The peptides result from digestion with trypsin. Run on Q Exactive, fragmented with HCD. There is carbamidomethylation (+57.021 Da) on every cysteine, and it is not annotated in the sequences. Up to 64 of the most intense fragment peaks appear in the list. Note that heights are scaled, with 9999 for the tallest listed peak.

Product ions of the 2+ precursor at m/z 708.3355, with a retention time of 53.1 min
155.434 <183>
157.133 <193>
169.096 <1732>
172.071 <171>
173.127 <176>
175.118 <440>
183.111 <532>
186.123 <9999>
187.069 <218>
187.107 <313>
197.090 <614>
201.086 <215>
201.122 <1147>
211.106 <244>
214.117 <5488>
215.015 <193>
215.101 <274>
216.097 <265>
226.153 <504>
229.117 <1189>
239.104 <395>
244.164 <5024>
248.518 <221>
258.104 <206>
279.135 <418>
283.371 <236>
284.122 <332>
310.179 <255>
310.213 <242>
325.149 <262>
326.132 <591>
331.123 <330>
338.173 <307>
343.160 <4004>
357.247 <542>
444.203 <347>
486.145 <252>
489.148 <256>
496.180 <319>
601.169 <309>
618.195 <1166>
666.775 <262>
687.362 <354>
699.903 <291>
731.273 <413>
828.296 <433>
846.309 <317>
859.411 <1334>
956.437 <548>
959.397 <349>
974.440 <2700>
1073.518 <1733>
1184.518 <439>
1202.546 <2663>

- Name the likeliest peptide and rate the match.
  {"NVEVDGDSNEIPK": "near certain"}

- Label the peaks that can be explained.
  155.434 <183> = unknown
157.133 <193> = unknown
169.096 <1732> = unknown
172.071 <171> = unknown
173.127 <176> = unknown
175.118 <440> = unknown
183.111 <532> = unknown
186.123 <9999> = a2
187.069 <218> = unknown
187.107 <313> = VD-CO internal
197.090 <614> = b2-NH3
201.086 <215> = unknown
201.122 <1147> = VE-CO internal
211.106 <244> = VE-H2O internal
214.117 <5488> = b2
215.015 <193> = unknown
215.101 <274> = VD internal
216.097 <265> = unknown
226.153 <504> = y2-H2O
229.117 <1189> = VE internal
239.104 <395> = unknown
244.164 <5024> = y2
248.518 <221> = unknown
258.104 <206> = unknown
279.135 <418> = unknown
283.371 <236> = unknown
284.122 <332> = unknown
310.179 <255> = unknown
310.213 <242> = unknown
325.149 <262> = b3-H2O
326.132 <591> = b3-NH3
331.123 <330> = SNE internal
338.173 <307> = unknown
343.160 <4004> = b3
357.247 <542> = y3
444.203 <347> = SNEI internal
486.145 <252> = unknown
489.148 <256> = unknown
496.180 <319> = unknown
601.169 <309> = unknown
618.195 <1166> = unknown
666.775 <262> = unknown
687.362 <354> = y6
699.903 <291> = unknown
731.273 <413> = unknown
828.296 <433> = unknown
846.309 <317> = unknown
859.411 <1334> = y8
956.437 <548> = unknown
959.397 <349> = unknown
974.440 <2700> = y9
1073.518 <1733> = unknown
1184.518 <439> = unknown
1202.546 <2663> = y11

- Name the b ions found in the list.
  b2 and b3.

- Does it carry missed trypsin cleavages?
  None present.